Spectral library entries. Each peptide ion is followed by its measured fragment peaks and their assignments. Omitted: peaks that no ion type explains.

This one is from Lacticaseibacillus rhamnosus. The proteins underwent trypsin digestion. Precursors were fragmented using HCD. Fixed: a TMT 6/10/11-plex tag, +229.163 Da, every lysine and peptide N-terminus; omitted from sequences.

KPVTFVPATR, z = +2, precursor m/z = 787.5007
987.56|100 = y9
587.43|89 = b1
230.17|44 = whole tag
175.12|35 = y1
1130.74|33 = b6
778.99|29 = parent-NH3++
565.87|26 = b6++
516.34|23 = b5++
559.43|21 = a1
427.23|19 = y4-NH3
444.26|15 = y4
1399.86|15 = b9
778.49|13 = parent-H2O++
1031.66|9 = b5
791.44|6 = y7
543.32|6 = y5
169.10|6 = internal PA
649.91|6 = b8++
783.55|6 = b3
Confidence in the match: near certain, 99%

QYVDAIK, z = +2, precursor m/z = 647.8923
230.17|100 = whole tag
376.28|62 = y1
735.39|42 = b4
560.40|41 = y3
358.23|34 = b1
937.55|22 = y6
521.29|19 = b2
774.49|18 = y5
675.42|17 = y4
358.26|15 = y1-H2O
919.51|15 = b6
489.36|14 = y2
330.23|11 = a1
620.36|10 = b3
806.43|10 = b5
Confidence in the match: near certain, 99%

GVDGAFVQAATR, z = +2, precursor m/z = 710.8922
920.49|100 = y9
501.29|89 = b3
776.41|55 = b6
230.17|51 = whole tag
175.12|39 = y1
875.48|32 = b7
287.19|28 = b1
629.34|24 = b5
1035.52|23 = y10
259.14|21 = y2-NH3
1003.54|19 = b8
386.26|18 = b2
358.26|14 = a2
701.89|13 = parent-H2O++
120.08|12 = imm(F)
1074.58|11 = b9
792.44|10 = y7
1145.62|10 = b10
1134.59|9 = y11
Confidence in the match: near certain, 99%

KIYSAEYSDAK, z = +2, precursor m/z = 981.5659
447.31|100 = y2
230.17|65 = whole tag
1515.82|47 = b9
587.43|37 = b1
376.28|31 = y1
973.06|29 = parent-NH3++
700.51|18 = b2
1150.69|18 = b6
1262.62|16 = y9
972.56|14 = parent-H2O++
1375.69|14 = y10
1099.55|11 = y8
812.44|11 = y5
950.61|11 = b4
1586.84|10 = b10
649.37|9 = y4
Confidence in the match: near certain, 99%